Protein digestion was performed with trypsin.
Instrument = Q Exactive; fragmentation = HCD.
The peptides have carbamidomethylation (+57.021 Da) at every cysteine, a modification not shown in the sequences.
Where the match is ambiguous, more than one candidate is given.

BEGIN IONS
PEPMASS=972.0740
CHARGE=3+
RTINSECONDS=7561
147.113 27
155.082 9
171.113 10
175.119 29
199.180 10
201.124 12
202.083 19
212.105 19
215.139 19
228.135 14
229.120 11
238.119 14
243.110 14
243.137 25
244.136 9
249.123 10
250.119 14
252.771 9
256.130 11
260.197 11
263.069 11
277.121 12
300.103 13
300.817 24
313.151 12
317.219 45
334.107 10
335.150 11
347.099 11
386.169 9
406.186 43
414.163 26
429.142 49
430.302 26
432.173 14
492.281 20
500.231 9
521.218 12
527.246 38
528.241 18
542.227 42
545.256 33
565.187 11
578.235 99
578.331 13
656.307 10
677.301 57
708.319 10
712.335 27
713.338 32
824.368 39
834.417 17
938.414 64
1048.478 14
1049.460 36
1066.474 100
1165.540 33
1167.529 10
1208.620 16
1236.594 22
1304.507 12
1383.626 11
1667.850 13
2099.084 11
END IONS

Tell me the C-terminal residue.
Arginine, symbol R.

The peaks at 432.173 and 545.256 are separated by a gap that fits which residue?
With a residue mass of 113.084, leucine or isoleucine (L/I) matches the gap of 113.083.

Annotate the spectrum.
175.12	y1 +R
335.15	y2 +C
406.19	y3 +A
521.22	y4 +D
578.24	y5 +G
677.30	y6 +V
824.37	y7 +F
938.41	y8 +N
1066.47	y9 +Q
1165.54	y10 +V
1236.59	y11 +A
1383.63	y12 +M[Oxidation]
432.17	b4
545.26	b5 +I
708.32	b6 +Y
414.16	b4-H2O
527.25	b5-H2O
171.11	internal AV
202.08	internal SN
228.14	internal NI
243.11	internal QN
263.07	internal DM[Oxidation]
334.11	internal ADM[Oxidation]
347.10	internal CAD

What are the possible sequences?
ETSNIYDGSAFCADM[Oxidation]AVQNFVGDACR
ID confidence: 0.99

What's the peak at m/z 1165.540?
At m/z 1165.540 the ion is y10, which denotes the last 10 residues (VQNFVGDACR), charge 1+.

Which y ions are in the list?
y1, y2, y3, y4, y5, y6, y7, y8, y9, y10, y11 and y12.

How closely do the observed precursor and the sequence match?
Theory gives m/z 972.0741; the error is then -0.1 ppm.

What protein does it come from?
Urocanate hydratase (Uroc1, D3ZIC2), residues 557 to 582.